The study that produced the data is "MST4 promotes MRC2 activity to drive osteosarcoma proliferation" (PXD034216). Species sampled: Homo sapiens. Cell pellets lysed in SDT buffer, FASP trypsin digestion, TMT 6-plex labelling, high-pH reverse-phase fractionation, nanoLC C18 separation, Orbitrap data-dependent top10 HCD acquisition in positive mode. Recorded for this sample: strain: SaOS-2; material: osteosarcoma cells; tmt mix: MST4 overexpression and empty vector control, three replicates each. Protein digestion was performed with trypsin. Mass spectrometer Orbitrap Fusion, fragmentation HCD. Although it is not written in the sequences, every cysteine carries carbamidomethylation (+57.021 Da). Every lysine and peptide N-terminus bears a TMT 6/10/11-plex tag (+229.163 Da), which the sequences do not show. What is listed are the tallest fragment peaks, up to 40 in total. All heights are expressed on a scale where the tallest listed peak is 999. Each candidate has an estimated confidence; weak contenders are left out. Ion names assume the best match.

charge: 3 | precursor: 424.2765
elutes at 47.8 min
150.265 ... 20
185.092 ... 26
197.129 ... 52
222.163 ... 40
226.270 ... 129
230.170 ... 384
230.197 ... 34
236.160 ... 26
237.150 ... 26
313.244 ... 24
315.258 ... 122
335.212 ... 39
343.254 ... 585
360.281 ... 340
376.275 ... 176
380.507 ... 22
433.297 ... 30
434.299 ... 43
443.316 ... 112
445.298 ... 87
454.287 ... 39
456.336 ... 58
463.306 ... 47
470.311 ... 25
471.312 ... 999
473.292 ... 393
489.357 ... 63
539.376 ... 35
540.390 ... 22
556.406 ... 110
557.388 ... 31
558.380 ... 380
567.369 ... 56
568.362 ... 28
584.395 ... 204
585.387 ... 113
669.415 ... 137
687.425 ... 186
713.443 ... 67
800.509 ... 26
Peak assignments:
m/z 376.275: y1
m/z 445.298: y2
m/z 558.380: y3
m/z 687.425: y4
m/z 800.509: y5
m/z 343.254: b1
m/z 471.312: b2
m/z 584.395: b3
m/z 713.443: b4
m/z 669.415: y4-H2O
m/z 335.212: y4-H2O^2
m/z 454.287: b2-NH3
m/z 567.369: b3-NH3
m/z 315.258: a1
m/z 443.316: a2
m/z 556.406: a3
m/z 230.170: cleaved tag
Sequences that fit:
1. LQLELS[-18.0106]K (favoured)